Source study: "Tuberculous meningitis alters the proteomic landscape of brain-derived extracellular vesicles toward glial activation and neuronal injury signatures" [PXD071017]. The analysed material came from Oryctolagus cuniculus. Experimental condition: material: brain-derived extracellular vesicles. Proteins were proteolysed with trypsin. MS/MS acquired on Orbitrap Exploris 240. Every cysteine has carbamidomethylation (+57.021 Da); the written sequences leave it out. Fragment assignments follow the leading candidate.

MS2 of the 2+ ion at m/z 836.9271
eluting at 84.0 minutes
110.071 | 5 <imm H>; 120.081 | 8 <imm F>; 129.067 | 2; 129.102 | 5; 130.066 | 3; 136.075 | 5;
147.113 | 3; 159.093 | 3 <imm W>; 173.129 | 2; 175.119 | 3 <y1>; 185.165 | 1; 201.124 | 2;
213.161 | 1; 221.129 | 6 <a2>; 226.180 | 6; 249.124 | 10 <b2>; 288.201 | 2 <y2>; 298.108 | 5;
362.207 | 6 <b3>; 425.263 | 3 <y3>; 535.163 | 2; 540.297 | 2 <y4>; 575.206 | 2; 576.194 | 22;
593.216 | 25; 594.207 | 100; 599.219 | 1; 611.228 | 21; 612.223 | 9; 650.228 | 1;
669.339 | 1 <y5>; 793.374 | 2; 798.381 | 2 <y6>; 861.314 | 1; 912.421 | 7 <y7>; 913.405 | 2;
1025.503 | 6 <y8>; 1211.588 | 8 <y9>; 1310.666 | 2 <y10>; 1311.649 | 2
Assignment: TFLVWINEEDHLR with an M+1 precursor
Probability correct: 90%
PTMs: none
Chemical formula: C77H114N20O22
Neutral mass: 1671.840 Da (M+1 peak)
Residues the ladder does not order: T1-F2